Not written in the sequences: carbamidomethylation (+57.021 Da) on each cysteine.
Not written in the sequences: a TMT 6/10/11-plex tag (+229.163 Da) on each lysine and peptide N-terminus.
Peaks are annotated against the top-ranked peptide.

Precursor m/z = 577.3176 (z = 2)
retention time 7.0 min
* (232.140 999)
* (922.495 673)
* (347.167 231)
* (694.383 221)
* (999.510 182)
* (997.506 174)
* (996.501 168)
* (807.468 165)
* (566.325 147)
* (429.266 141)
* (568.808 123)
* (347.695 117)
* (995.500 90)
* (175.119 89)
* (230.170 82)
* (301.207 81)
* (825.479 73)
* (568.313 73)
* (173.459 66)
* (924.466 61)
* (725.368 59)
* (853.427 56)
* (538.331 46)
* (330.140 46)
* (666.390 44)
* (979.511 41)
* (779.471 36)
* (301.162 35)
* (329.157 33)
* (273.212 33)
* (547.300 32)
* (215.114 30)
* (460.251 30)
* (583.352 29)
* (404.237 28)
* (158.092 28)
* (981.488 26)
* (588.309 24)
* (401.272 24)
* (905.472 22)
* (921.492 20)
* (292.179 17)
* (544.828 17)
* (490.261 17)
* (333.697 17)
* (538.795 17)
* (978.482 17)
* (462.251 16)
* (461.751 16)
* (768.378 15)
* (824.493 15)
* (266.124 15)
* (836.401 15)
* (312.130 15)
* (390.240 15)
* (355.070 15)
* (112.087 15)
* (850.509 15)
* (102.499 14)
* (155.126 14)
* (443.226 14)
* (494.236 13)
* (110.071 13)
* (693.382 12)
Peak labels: 175.119 is y1, 232.140 is y2, 347.167 is y3, 460.251 is y4, 588.309 is y5, 725.368 is y6, 853.427 is y7, 301.207 is b1, 429.266 is b2, 566.325 is b3, 694.383 is b4, 347.695 is b4++, 807.468 is b5, 404.237 is b5++, 922.495 is b6, 461.751 is b6++, 979.511 is b7, 490.261 is b7++, 158.092 is y1-NH3, 215.114 is y2-NH3, 329.157 is y3-H2O, 330.140 is y3-NH3, 443.226 is y4-NH3, 836.401 is y7-NH3, 905.472 is b6-NH3, 273.212 is a1, 401.272 is a2, 538.331 is a3, 666.390 is a4, 779.471 is a5, 568.313 is precursor-H2O++, 568.808 is precursor-NH3++, 266.124 is internal-QH, 494.236 is internal-HQIN[+0.9840], 110.071 is H immonium, 112.087 is R-NH3 immonium, 230.170 is intact tag, 462.251 is b6++ M+1
Best match: AQHQIN[+0.9840]GR
P(correct): 99%
Runners-up: none
Modified residues: deamidation on N6
Theoretical neutral mass: 1152.6203 Da
Error: +0.3 ppm
Backbone bonds with an ion: 7 of 7
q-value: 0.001
Protein: Tektin-like protein 1 (TEKTL1, Q8IYK2)
Organism: Homo sapiens
Precursor neutral mass: 1152.621 Da

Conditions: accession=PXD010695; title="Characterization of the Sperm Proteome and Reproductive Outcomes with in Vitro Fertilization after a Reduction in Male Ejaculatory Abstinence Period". Sample from Homo sapiens. Conditions of this sample: material: sperm from semen; clinical group: normal. The proteins had been digested by trypsin. Acquired on Orbitrap Fusion with HCD.